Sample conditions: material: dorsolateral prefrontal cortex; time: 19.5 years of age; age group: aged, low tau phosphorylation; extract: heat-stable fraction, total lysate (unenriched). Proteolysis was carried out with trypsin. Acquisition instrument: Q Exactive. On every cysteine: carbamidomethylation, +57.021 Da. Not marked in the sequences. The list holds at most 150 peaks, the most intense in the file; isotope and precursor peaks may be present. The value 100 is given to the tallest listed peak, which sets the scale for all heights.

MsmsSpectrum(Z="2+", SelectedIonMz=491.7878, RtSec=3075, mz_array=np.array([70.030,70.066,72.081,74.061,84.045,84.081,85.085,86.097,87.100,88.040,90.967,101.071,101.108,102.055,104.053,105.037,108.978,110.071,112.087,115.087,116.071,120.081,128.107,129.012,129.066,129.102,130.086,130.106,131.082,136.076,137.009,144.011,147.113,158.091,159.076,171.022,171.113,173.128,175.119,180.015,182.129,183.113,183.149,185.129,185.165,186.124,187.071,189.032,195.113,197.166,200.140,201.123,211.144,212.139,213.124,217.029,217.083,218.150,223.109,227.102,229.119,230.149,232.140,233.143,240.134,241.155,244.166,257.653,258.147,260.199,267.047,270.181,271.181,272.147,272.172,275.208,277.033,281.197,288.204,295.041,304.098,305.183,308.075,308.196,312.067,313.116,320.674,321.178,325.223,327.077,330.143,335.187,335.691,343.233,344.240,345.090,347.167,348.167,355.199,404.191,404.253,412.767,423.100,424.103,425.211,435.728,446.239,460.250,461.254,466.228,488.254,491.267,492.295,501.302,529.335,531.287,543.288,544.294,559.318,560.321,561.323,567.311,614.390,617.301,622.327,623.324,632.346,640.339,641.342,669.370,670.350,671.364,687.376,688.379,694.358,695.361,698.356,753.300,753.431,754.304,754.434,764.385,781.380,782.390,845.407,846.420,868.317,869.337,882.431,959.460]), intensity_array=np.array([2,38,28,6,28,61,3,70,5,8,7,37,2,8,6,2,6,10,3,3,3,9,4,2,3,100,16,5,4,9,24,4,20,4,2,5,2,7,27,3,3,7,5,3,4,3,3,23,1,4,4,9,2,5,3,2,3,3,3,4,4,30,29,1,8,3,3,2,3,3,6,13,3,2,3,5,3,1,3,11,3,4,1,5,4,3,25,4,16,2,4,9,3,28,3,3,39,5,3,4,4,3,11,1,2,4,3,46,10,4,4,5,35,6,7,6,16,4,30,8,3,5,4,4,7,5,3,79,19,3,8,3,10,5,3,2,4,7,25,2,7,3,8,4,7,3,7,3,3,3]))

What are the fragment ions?
175.119 [y1]; 446.239 [y4]; 543.288 [y5]; 272.147 [y5^2]; 640.339 [y6]; 320.674 [y6^2]; 753.431 [y7]; 230.149 [b2]; 343.233 [b3]; 158.091 [y1-NH3]; 622.327 [y6-H2O]; 212.139 [b2-H2O]; 213.124 [b2-NH3]; 325.223 [b3-H2O]; 74.061 [a1]; 308.196 [int(LPP)]; 466.228 [int(PPGVD)]; 70.066 [immonium P]; 72.081 [immonium V]; 84.081 [immonium K-NH3]; 86.097 [immonium L/I]; 88.040 [immonium D]; 101.108 [immonium K]; 112.087 [immonium R-NH3]; 85.085 [immonium K-NH3 M+1]; 87.100 [immonium L/I M+1]; 321.178 [y6^2 M+1]; 344.240 [b3 M+1]; 544.294 [y5 M+1]; 641.342 [y6 M+1]; 754.434 [y7 M+1]

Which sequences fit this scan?
#1 TKLPPGVDR	confident

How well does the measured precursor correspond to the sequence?
Calc. m/z 491.7876, error +0.3 ppm.